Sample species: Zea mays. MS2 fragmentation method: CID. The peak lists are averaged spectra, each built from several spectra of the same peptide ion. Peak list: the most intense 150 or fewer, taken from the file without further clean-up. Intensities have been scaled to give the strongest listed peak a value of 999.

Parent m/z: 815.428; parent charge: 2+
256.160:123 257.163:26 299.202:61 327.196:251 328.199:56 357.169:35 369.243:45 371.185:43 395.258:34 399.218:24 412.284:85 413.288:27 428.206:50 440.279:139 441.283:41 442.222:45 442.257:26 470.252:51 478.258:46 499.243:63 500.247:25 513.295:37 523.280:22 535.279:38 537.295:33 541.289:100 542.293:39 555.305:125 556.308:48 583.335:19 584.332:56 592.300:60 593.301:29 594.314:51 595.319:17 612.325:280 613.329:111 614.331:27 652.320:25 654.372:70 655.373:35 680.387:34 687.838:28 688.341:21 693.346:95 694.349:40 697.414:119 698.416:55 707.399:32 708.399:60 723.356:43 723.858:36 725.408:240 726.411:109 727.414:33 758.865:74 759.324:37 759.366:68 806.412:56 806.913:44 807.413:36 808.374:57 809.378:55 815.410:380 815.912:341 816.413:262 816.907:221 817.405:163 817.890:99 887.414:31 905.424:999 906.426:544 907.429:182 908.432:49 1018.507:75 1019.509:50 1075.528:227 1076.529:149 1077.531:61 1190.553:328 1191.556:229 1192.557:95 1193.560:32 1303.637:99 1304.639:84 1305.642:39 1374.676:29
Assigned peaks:
y(4)	478.258
y(5)	535.279
y(6)	592.300
y(7)	693.346
y(8)	808.374
y(9)	905.424
y(10)	1018.507
y(11)	1075.528
y(12)	1190.553
y(13)	1303.637
y(13)(2+)	652.320
y(14)	1374.676
y(14)(2+)	687.838
y(15)(2+)	723.356
b(3)	256.160
b(4)	327.196
b(5)	440.279
b(6)	555.305
b(7)	612.325
b(8)	725.408
y(9)-H2O	887.414
b(6)-H2O	537.295
b(7)-H2O	594.314
b(8)-H2O	707.399
a(4)	299.202
a(5)	412.284
a(7)	584.332
a(8)	697.414
p-H2O(2+)	806.412
p(2+)	815.410
AIDG internal	357.169
AAID internal	371.185
IDGL internal	399.218
b(3)+i	257.163
b(4)+i	328.199
a(5)+i	413.288
b(5)+i	441.283
b(6)+i	556.308
y(6)+i	593.301
b(7)-H2O+i	595.319
b(7)+i	613.329
b(7)+2i	614.331
y(14)(2+)+i	688.341
y(7)+i	694.349
a(8)+i	698.416
y(15)(2+)+i	723.858
b(8)+i	726.411
b(8)+2i	727.414
p-H2O(2+)+i	806.913
p-H2O(2+)+2i	807.413
y(8)+i	809.378
p(2+)+i	815.912
p(2+)+2i	816.413
p(2+)+3i	816.907
y(9)+i	906.426
y(9)+2i	907.429
y(9)+3i	908.432
y(10)+i	1019.509
y(11)+i	1076.529
y(11)+2i	1077.531
y(12)+i	1191.556
y(12)+2i	1192.557
y(12)+3i	1193.560
y(13)+i	1304.639
y(13)+2i	1305.642
Best hit: LAAAIDGLPDTGGPSFK - 0.99
Elemental formula: C73H116N18O24; Matched intensity: 86%; Residues the ladder does not order: L1-A2, P14-K17